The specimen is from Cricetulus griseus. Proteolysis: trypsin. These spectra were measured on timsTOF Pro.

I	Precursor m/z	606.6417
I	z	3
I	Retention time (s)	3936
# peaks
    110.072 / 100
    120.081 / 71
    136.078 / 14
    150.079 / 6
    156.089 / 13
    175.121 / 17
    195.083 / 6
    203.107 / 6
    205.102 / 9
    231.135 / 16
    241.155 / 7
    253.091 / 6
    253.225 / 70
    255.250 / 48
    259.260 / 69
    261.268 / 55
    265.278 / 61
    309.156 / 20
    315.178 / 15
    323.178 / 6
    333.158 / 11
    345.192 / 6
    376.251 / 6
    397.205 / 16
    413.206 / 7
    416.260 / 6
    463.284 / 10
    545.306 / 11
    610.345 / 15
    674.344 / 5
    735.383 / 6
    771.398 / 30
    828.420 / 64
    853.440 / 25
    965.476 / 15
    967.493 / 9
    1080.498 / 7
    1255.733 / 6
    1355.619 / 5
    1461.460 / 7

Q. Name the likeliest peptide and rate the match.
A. [+304.2071]-ASFQDHGPEEQLR
Estimated probability: 99%

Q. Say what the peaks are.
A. 175.12 = y1, 416.26 = y3, 545.31 = y4, 674.34 = y5, 771.40 = y6, 828.42 = y7, 965.48 = y8, 1080.50 = y9, 1355.62 = y11, 376.25 = b1, 463.28 = b2, 610.35 = b3, 853.44 = b5, 253.09 = internal-DH, 110.07 = imm(H), 120.08 = imm(F)

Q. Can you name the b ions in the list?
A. b1, b2, b3 and b5.

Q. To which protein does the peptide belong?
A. Protein N-terminal asparagine amidohydrolase isoform X2 (Ntan1, A0A9J7F026), residues 238 to 250; it is shared, with other genes numbering 2.